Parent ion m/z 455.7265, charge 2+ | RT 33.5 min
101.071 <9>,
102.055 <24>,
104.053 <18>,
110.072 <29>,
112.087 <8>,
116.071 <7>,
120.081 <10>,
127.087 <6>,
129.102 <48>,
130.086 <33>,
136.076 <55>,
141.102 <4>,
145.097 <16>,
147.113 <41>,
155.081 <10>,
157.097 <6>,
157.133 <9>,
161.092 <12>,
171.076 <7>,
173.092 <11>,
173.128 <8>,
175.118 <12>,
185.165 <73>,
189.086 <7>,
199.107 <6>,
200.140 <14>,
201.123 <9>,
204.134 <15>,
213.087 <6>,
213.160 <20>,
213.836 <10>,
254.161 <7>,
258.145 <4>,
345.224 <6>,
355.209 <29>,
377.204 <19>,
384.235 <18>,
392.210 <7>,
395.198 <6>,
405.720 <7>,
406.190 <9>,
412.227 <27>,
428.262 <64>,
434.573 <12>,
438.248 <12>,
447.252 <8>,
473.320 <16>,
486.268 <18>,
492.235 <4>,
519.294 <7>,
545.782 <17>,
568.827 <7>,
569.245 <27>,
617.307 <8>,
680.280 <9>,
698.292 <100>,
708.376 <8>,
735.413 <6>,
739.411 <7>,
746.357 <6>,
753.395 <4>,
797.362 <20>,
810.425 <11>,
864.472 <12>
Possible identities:
1. LVEYCQR (prob. 99%)
Mods: none
Calculated monoisotopic mass: 909.4378 Da
Share of listed intensity explained: 34%
Bonds covered: 5 of 6
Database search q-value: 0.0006
Protein match: Cytosolic 10-formyltetrahydrofolate dehydrogenase (Aldh1l1, Q8R0Y6)
Protein positions: 758-764
Order not shown by the fragments: C5-Q6
Identified fragments: {"175.118": "y1", "406.190": "y3", "569.245": "y4", "698.292": "y5", "797.362": "y6", "213.160": "b2", "680.280": "y5-H2O", "185.165": "a2", "101.071": "Q immonium", "102.055": "E immonium", "112.087": "R-NH3 immonium", "136.076": "Y immonium"}

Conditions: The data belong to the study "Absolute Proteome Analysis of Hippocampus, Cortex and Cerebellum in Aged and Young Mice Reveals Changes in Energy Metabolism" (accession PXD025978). Sampled organism(s): Mus musculus. Experimental condition: strain: C57BL/10J; extract: SDS lysate, MED FASP LysC and trypsin digest. Proteolysis: trypsin. Acquisition: HCD on Q Exactive HF.